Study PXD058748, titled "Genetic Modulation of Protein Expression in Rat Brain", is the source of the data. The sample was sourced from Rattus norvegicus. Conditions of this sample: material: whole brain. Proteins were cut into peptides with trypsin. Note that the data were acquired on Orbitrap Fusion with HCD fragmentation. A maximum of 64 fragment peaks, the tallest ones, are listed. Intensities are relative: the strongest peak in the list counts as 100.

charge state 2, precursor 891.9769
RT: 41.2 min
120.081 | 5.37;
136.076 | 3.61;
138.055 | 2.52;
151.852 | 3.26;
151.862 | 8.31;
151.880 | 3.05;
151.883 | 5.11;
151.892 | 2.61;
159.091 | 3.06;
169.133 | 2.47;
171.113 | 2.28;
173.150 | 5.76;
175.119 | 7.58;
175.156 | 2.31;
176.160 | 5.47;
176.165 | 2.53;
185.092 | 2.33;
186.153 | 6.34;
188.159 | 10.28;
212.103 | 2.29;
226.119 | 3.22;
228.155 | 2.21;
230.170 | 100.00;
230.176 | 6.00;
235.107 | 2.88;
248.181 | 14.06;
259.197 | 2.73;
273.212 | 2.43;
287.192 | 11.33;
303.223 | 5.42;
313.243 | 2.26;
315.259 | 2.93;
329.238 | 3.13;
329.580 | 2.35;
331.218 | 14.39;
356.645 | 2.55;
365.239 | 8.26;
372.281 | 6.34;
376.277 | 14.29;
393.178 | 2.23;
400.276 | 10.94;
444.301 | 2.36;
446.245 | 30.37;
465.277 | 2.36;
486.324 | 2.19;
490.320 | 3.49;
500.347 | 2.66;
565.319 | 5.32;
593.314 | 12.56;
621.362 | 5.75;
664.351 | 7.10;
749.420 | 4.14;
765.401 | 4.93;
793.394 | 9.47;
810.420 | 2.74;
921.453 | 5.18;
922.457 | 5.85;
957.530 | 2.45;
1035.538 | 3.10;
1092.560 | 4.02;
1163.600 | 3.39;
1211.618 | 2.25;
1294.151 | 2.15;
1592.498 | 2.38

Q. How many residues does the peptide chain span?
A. The peptide has 12 residues.

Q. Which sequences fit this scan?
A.
- (+229.16)-TDFAEQLGAMNK(+229.16)	99%

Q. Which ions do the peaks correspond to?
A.
- F immonium, 120.081
- intact tag, 230.170
- a1, 303.223
- b1, 331.218
- y1, 376.277
- b2, 446.245
- y2, 490.320
- a3, 565.319
- b3, 593.314
- y3, 621.362
- b4, 664.351
- y5, 749.420
- a5, 765.401
- b5, 793.394
- b6, 921.453
- b6 isotope, 922.457

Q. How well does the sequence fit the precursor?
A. The error is +0.3 ppm, given a calculated m/z of 891.9767.

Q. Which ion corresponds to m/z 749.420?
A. mz=749.420; ion=y5; description=the last 5 residues (GAMNK), charge 1+